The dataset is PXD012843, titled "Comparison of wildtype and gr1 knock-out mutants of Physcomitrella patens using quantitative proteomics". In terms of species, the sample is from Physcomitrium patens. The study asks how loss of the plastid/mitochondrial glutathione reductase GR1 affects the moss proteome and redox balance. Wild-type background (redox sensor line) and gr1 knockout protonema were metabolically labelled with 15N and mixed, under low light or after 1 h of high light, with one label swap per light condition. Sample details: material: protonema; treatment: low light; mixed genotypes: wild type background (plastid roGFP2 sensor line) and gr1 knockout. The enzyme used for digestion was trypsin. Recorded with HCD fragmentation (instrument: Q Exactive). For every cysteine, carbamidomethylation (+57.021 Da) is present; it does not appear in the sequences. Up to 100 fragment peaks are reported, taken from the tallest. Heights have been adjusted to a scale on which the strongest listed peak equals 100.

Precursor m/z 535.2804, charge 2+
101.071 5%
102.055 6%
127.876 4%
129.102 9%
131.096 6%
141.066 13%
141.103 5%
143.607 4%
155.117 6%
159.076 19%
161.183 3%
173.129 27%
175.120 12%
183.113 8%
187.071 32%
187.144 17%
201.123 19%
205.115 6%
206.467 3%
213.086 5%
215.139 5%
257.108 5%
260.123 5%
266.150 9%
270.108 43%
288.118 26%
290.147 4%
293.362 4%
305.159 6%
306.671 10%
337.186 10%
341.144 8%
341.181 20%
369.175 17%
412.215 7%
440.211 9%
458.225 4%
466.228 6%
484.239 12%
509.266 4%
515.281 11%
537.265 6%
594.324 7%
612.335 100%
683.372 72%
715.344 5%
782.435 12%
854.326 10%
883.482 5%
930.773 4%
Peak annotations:
| m/z | ion |
|---|---|
| 515.281 | y5 |
| 612.335 | y6 +P |
| 306.671 | y6++ |
| 683.372 | y7 +A |
| 782.435 | y8 +V |
| 883.482 | y9 +T |
| 187.071 | b2 +GE |
| 288.118 | b3 +T |
| 458.225 | b5 +VA |
| 129.102 | y1-H2O |
| 594.324 | y6-H2O |
| 270.108 | b3-H2O |
| 369.175 | b4-H2O |
| 440.211 | b5-H2O |
| 537.265 | b6-H2O |
| 159.076 | a2 |
| 260.123 | a3 |
| 173.129 | int. TV-CO |
| 183.113 | int. TV-H2O |
| 201.123 | int. TV |
| 266.150 | int. APP |
| 337.186 | int. APPA |
| 466.228 | int. PPAAE |
| 102.055 | imm(E) |
Possible sequences:
1. GETVAPPAAEK (99%)
Calculated monoisotopic mass: 1068.5451 Da; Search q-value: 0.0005; Taxon: Physcomitrium patens; Stretches of unproven order: G1-E2, P7-K11